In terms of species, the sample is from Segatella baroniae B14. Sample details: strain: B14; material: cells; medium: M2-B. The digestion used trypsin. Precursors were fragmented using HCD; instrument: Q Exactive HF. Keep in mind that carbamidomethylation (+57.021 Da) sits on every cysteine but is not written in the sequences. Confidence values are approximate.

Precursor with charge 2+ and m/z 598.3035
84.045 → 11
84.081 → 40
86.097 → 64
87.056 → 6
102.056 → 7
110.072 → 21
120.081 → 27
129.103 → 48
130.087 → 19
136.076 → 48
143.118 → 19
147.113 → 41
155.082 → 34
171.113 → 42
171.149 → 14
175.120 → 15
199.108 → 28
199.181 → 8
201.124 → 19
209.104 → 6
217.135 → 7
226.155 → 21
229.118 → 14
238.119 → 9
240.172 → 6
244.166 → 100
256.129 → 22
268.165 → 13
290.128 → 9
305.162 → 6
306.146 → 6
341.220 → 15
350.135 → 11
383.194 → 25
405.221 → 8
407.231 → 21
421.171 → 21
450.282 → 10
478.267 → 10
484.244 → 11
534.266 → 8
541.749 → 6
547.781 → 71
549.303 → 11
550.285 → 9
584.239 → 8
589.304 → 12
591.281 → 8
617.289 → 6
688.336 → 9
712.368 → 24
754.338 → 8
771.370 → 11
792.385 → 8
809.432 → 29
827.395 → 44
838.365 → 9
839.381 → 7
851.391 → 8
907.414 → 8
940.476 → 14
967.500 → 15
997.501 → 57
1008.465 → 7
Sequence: TPGIDYAAYPK (firm)
Formula: C56H82N12O17; Monoisotopic mass: 1194.5921 Da; Precursor mass error: +0.3 ppm; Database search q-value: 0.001; Protein: Outer membrane protein (PBR_0606, D8DZK0); Organism: Segatella baroniae; Peptide ends: one end was not made by the enzyme; Residues the ladder does not order: none
Fragment assignments: 84.081 (imm K-NH3), 86.097 (imm L/I), 129.103 (y(1)-H2O+), 130.087 (y(1)-NH3+), 136.076 (imm Y), 147.113 (y(1)+), 155.082 (internal PG), 171.113 (a(2)+), 199.108 (b(2)+), 201.124 (internal ID-CO), 226.155 (y(2)-H2O+), 229.118 (internal ID), 238.119 (b(3)-H2O+), 244.166 (y(2)+), 256.129 (b(3)+), 268.165 (internal PGI), 306.146 (internal YAA), 350.135 (internal DYA), 383.194 (internal PGID), 407.231 (y(3)+), 421.171 (internal DYAA), 478.267 (y(4)+), 484.244 (b(5)+), 547.781 (y(10)++), 549.303 (y(5)+), 589.304 (parent-H2O++), 712.368 (y(6)+), 771.370 (b(8)-H2O+), 827.395 (y(7)+), 940.476 (y(8)+), 997.501 (y(9)+)